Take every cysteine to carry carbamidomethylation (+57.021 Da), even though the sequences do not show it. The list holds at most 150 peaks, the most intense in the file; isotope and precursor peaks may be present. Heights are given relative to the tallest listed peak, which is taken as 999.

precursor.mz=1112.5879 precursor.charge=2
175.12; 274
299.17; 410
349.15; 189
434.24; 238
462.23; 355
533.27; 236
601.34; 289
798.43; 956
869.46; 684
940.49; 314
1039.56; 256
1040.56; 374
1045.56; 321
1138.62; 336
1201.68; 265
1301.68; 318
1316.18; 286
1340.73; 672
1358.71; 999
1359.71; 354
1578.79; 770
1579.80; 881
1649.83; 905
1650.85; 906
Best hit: LANYLAGYGYVVAAPEIFHR
Confidence: 0.90
Also possible: nothing close
Calculated mass: 2223.1477 Da
Precursor mass error: +6.1 ppm
Matched intensity: 77%
Bonds covered: 12 of 19
Stretches of unproven order: L1-N3, G7-Y8, P15-H19
Fragment annotation: 175.12 y1, 798.43 y6, 869.46 y7, 940.49 y8, 1039.56 y9, 1138.62 y10, 1301.68 y11, 1358.71 y12, 1578.79 y14, 1649.83 y15, 299.17 b3, 462.23 b4, 1340.73 y12-H2O, 434.24 a4, 349.15 internal-ANY, 1359.71 y12 13C, 1579.80 y14 13C

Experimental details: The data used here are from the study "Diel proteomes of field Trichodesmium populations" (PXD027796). The enzyme used for digestion was trypsin. Acquisition instrument: Q Exactive HF.